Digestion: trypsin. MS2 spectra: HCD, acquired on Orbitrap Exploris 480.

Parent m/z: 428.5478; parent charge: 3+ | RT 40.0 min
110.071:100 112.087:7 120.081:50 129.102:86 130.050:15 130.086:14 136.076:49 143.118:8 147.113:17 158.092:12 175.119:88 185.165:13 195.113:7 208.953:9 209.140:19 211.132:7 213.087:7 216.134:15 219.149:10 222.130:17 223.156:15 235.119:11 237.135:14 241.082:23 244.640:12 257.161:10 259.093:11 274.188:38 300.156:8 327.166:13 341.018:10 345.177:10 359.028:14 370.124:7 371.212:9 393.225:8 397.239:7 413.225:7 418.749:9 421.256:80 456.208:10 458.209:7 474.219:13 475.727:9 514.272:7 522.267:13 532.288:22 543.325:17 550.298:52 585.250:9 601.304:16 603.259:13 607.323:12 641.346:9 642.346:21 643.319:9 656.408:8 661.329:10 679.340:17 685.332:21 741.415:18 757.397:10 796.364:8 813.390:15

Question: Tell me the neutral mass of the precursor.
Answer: Neutral mass: 1282.622 Da; formula: (m/z − 1.00728) × 3.

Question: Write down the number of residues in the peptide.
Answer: It has 10 residues.

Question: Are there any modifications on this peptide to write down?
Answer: Negative.

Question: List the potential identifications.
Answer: HVPHQYEFAR - 0.99

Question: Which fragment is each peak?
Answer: 175.119 -> y_1+, 393.225 -> y_3+, 522.267 -> y_4+, 685.332 -> y_5+, 813.390 -> y_6+, 475.727 -> y_7++, 237.135 -> b_2+, 300.156 -> b_5++, 158.092 -> y_1-NH3+, 796.364 -> y_6-NH3+, 209.140 -> a_2+, 110.071 -> immonium H, 112.087 -> immonium R-NH3, 120.081 -> immonium F, 136.076 -> immonium Y

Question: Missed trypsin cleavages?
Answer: No missed cleavages.

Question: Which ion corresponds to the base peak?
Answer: Identity of m/z 110.071: immonium H - the immonium ion of histidine.

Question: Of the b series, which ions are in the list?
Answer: b2 and b5.

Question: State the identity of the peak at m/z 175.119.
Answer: Peak m/z 175.119 -> y_1+: the last residue (R), charge 1+.